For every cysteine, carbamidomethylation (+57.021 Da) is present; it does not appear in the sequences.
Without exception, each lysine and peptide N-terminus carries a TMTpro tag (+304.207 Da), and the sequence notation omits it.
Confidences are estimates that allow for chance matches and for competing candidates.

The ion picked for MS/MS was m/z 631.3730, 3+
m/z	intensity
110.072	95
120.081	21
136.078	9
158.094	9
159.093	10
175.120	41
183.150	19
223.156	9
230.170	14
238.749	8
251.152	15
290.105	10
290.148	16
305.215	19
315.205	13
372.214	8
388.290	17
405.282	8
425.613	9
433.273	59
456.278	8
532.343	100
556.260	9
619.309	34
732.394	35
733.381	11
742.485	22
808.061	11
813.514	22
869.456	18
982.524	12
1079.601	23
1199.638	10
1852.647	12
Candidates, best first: {"QVPIAPLHLSLEDR": "confident"}
PTMs: only the fixed ones | Elemental formula: C79[13C]7H143N21[15N]2O24 | Calculated monoisotopic mass: 1891.0852 Da | Matched intensity: 73% | Order taken from the database: P3-I4, S10-E12
Labelled peaks: 110.07 imm. H | 158.09 y1-NH3 | 175.12 y1 | 223.16 internal LH-CO | 251.15 internal LH | 290.15 y2 | 305.22 cleaved tag | 405.28 a1 | 433.27 b1 | 532.34 b2 | 619.31 y5 | 732.39 y6 | 742.49 b4 | 813.51 b5 | 869.46 y7 | 982.52 y8 | 1079.60 y9

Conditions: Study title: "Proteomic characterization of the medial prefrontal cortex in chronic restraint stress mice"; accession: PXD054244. Derived from Mus musculus. Experimental condition: material: medial prefrontal cortex. The proteins underwent trypsin digestion. The experiment used Orbitrap Fusion Lumos as its mass spectrometer.